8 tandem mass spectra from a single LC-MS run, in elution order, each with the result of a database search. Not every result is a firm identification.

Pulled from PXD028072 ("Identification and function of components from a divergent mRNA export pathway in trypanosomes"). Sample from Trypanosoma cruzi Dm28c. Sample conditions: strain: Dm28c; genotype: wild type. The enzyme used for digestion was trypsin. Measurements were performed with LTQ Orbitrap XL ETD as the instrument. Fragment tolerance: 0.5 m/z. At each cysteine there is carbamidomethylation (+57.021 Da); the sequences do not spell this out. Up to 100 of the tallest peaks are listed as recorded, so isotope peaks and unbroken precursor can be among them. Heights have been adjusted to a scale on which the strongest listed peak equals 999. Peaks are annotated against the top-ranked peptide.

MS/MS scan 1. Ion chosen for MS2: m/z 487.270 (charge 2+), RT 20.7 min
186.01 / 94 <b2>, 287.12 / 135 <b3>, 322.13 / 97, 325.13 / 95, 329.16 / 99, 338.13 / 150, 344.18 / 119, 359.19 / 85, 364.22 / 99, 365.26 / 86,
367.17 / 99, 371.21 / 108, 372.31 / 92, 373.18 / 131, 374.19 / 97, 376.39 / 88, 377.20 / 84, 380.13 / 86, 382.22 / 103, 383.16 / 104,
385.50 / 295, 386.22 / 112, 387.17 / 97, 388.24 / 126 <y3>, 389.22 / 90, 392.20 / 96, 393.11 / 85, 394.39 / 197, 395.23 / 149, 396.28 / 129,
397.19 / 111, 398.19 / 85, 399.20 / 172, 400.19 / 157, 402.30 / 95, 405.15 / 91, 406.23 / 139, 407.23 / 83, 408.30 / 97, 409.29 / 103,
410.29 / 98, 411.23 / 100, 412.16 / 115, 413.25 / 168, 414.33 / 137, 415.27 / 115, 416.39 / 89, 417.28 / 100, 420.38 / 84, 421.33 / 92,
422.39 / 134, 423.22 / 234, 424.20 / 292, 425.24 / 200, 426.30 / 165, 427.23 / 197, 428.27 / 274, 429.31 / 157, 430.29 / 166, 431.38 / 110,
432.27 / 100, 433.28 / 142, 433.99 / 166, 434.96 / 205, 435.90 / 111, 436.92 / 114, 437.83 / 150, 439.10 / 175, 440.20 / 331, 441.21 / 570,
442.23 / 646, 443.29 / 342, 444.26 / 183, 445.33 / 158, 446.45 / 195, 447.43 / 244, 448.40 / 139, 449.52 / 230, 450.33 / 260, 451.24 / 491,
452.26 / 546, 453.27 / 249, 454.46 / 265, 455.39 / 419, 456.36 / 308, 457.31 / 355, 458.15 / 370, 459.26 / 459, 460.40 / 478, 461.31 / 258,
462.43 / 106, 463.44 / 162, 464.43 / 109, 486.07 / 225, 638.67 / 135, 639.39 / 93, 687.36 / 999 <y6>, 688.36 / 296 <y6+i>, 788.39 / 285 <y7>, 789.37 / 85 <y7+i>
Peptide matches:
- NATPSDIKK [40%]

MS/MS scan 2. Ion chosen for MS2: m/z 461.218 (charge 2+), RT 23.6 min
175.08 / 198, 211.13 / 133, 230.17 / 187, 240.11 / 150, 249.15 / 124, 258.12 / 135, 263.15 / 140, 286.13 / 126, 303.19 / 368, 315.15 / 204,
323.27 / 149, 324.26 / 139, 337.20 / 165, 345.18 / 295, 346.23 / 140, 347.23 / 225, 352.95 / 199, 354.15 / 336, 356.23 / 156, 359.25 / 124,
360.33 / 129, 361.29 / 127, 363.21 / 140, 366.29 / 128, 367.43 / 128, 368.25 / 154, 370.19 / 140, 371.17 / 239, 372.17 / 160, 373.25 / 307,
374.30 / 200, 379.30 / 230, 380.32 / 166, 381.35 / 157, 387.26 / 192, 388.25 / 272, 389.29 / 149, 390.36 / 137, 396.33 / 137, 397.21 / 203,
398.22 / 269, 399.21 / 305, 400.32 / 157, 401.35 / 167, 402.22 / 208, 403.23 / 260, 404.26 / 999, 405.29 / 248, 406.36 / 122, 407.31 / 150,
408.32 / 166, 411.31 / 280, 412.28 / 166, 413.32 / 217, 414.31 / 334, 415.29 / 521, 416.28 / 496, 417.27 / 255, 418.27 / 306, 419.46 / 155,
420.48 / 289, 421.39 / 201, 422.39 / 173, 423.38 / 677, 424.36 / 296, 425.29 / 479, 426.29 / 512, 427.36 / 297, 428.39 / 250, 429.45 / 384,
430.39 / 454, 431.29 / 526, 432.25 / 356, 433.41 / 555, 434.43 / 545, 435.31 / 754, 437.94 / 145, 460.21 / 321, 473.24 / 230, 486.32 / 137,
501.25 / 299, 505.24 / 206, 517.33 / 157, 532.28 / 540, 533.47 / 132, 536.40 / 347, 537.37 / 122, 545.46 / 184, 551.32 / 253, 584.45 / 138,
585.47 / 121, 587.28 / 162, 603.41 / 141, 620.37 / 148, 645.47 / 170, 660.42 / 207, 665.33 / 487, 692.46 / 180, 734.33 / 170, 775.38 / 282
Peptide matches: unidentified

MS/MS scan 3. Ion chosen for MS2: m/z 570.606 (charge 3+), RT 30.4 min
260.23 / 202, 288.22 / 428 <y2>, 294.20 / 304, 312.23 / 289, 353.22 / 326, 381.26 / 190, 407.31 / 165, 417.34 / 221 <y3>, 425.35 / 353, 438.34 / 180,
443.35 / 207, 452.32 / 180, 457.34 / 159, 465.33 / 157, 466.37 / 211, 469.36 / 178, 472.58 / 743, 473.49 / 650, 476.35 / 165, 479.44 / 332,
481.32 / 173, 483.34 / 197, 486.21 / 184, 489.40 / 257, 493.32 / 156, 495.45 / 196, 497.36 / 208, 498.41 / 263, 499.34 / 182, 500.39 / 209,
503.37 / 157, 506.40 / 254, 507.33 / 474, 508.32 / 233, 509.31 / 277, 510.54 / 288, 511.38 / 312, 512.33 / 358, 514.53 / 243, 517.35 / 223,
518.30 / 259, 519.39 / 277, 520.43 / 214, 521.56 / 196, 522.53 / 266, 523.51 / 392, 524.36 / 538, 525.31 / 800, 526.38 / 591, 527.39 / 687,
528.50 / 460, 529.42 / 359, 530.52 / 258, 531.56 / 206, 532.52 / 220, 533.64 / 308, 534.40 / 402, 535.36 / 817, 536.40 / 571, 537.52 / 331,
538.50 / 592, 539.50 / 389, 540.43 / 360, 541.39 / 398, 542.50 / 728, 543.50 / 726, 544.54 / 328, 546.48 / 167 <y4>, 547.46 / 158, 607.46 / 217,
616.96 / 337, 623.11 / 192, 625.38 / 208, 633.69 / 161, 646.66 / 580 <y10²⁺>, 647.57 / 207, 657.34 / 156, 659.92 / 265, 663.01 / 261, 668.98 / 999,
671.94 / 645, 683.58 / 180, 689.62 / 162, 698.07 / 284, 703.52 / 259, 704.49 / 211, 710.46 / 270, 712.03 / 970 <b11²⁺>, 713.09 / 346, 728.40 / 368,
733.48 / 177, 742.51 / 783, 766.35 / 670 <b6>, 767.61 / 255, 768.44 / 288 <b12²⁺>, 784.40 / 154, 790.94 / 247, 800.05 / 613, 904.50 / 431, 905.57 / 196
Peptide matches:
- FRDTMDNQREELR [75%]

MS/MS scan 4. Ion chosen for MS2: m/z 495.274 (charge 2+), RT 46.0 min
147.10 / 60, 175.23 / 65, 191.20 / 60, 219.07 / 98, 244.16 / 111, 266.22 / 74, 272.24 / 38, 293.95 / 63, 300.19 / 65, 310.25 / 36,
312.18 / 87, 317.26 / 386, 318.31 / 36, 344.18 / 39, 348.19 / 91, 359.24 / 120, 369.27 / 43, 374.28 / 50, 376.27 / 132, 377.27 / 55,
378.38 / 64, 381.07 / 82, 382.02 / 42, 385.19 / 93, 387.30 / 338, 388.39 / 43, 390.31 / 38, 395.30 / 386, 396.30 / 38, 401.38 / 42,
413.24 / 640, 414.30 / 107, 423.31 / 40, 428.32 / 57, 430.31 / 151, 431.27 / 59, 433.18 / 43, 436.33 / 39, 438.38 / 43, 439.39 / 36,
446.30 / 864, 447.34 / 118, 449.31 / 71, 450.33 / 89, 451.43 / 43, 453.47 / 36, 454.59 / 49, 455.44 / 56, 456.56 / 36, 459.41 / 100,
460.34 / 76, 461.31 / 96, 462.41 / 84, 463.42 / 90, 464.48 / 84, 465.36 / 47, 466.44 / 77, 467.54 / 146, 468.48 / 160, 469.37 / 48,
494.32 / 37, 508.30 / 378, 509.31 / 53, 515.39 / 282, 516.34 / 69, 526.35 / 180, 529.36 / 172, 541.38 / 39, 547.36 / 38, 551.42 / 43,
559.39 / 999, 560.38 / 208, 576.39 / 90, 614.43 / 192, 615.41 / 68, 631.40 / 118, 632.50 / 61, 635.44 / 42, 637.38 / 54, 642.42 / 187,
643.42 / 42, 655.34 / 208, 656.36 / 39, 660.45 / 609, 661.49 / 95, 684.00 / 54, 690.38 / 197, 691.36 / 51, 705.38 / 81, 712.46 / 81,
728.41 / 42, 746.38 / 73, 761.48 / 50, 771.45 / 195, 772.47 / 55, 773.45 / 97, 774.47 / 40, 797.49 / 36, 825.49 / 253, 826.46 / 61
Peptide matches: unassigned

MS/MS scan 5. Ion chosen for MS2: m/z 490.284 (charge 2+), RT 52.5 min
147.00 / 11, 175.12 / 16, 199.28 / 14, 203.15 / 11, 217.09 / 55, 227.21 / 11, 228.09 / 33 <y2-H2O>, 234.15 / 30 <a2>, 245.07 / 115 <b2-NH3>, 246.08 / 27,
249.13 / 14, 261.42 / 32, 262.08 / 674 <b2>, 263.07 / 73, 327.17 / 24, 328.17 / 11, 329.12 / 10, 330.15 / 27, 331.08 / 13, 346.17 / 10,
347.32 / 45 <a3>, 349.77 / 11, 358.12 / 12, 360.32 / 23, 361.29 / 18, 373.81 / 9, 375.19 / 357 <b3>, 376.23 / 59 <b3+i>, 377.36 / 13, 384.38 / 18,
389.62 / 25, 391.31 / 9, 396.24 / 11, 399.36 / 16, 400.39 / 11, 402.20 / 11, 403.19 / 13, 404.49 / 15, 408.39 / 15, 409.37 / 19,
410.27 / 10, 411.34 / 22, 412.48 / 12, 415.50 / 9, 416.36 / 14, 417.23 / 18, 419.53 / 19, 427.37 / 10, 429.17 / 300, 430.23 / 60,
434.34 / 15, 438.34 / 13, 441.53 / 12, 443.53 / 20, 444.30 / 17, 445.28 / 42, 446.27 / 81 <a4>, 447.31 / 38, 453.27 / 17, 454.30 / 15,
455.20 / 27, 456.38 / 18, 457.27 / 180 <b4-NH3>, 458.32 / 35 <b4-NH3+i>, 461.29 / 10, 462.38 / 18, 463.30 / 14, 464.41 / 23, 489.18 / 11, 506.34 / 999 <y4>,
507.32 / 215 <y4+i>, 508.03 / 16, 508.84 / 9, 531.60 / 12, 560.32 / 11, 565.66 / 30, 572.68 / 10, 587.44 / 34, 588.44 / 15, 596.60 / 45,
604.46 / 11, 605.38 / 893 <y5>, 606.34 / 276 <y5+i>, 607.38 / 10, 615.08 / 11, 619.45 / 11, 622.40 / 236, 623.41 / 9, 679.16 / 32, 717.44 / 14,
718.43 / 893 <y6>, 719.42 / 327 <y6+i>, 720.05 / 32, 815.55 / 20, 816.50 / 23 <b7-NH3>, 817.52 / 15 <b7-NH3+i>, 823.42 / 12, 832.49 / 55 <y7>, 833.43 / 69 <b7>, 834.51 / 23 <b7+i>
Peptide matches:
- FNIVPYVK [98%]
Chemical formula: C49H74N10O11
Calculated mass: 978.5539 Da
Stretches of unproven order: P5-V7

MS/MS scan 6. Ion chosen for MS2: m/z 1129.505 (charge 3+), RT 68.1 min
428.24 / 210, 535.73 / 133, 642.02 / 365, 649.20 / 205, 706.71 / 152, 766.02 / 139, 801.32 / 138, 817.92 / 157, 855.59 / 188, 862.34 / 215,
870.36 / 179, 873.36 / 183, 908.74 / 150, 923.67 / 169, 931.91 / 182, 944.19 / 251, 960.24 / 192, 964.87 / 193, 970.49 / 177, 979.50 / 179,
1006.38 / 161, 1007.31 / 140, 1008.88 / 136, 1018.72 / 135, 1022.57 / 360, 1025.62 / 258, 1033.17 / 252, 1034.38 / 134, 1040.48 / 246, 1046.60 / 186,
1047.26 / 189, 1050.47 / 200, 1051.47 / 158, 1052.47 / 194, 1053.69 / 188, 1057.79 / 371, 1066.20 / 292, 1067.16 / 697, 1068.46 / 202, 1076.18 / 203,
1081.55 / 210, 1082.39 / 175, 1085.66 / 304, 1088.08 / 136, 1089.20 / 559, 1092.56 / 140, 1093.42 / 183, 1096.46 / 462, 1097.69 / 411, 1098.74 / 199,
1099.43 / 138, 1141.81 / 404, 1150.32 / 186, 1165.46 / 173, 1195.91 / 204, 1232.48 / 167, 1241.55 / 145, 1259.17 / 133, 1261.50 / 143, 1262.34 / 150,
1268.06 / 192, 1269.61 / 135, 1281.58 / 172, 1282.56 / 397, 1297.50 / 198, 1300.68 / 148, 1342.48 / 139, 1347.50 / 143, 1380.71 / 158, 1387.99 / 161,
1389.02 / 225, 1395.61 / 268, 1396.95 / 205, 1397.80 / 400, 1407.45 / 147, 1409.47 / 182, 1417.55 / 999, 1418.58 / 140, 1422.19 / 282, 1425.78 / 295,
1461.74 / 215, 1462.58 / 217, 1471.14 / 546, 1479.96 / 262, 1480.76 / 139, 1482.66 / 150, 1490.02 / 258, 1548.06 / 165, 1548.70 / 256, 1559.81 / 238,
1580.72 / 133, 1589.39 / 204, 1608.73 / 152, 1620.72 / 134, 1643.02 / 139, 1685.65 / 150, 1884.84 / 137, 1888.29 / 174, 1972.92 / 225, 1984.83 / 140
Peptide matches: no peptide assigned

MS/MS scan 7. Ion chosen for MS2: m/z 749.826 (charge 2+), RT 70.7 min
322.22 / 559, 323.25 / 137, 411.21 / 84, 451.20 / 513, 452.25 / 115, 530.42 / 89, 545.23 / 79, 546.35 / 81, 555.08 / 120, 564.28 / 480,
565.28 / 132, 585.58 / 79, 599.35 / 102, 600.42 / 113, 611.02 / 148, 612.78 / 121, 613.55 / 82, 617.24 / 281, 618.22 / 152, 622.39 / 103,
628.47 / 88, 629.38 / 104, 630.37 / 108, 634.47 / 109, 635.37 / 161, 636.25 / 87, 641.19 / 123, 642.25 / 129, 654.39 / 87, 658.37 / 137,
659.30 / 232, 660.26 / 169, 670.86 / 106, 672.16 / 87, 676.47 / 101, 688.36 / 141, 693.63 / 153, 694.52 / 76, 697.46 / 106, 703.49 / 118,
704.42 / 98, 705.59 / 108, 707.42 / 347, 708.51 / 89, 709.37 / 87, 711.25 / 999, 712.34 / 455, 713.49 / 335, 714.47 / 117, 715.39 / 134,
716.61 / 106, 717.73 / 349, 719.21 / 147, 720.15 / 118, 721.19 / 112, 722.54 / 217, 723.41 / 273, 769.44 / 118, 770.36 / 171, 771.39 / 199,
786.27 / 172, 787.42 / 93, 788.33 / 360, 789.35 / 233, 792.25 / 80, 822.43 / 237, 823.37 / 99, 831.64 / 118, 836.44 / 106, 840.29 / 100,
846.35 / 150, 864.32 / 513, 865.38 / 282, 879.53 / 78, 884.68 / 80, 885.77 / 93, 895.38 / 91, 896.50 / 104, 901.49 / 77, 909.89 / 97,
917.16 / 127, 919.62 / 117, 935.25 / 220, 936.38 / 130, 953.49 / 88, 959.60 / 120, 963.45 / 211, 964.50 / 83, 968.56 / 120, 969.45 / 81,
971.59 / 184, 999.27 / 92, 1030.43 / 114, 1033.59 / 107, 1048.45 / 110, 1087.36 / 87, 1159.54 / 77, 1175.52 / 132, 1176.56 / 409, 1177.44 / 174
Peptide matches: not identified

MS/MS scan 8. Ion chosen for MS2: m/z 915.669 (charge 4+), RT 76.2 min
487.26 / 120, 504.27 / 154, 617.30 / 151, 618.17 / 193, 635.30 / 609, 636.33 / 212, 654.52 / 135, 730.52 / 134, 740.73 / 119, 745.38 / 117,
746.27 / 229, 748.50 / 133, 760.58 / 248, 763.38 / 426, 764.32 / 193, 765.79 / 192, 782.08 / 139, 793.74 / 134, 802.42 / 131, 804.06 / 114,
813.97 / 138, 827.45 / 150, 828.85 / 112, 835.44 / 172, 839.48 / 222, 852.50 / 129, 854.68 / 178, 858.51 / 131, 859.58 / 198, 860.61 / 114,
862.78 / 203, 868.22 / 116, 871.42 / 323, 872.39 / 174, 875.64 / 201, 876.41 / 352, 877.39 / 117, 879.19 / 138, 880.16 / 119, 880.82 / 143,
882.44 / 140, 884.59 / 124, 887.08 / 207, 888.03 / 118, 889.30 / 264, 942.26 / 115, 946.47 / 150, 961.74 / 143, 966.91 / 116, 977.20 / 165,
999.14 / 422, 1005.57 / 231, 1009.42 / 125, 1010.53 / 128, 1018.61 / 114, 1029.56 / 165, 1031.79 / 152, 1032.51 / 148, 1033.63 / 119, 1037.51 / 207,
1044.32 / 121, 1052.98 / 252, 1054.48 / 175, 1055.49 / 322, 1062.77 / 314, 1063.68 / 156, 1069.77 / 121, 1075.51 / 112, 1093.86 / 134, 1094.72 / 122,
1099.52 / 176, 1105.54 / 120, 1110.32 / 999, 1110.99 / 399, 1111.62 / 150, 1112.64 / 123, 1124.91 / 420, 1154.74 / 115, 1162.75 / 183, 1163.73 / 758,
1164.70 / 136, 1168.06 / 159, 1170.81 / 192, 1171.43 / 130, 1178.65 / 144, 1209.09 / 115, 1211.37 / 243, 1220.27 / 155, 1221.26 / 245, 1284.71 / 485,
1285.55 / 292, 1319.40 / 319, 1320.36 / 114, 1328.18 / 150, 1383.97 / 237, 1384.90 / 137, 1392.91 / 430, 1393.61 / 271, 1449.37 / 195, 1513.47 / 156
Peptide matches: no peptide assigned